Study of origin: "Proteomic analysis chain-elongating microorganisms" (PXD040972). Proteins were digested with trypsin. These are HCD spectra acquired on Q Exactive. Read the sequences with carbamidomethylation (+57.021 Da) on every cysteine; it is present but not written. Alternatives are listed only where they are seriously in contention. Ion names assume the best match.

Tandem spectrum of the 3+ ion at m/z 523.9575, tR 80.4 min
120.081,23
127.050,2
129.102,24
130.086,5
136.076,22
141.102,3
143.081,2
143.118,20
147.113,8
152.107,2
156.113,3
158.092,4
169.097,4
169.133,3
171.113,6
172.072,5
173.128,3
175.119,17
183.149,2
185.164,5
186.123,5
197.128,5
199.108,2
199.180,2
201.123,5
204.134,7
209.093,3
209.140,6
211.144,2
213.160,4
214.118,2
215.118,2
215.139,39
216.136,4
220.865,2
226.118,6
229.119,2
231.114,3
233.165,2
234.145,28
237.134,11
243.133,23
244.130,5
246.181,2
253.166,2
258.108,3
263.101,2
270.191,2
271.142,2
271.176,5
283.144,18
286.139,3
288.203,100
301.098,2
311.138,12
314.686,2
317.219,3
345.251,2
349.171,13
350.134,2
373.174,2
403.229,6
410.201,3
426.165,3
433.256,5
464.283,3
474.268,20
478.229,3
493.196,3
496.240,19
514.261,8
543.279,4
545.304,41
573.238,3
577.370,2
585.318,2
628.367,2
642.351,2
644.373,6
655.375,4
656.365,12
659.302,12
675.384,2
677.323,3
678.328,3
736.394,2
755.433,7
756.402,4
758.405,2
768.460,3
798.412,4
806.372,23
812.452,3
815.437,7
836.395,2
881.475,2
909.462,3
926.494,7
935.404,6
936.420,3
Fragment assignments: 143.118 a2, 158.092 y1-NH3, 171.113 b2, 175.119 y1, 199.108 b4-NH3^2+, 258.108 AAD internal, 270.191 y2-H2O, 271.142 VGN internal, 271.176 y2-NH3, 286.139 b3, 288.203 y2, 373.174 DKE internal, 403.229 y3, 474.268 y4, 543.279 b5, 545.304 y5, 628.367 a6, 644.373 y6, 656.365 b6, 755.433 b7, 798.412 y8-NH3, 812.452 b8, 815.437 y8, 909.462 b9-NH3, 926.494 b9
Proposed peptide: GIDKELVGNVAADIR
Assignment confidence: confident
Elemental formula: C67H116N20O23; Monoisotopic mass: 1568.8522 Da; Explained intensity: 38%; Bonds covered: 12 of 14; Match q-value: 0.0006; Precursor neutral mass: 1568.851 Da; Order not shown by the fragments: G1-I2, K4-E5
Another precursor seems to contribute: LEFYFDSK, 2+, precursor 524.75. Ions: 147.113 y1, 234.145 y2, 243.133 b2, 349.171 y3, 496.240 y4, 659.302 y5, 806.372 y6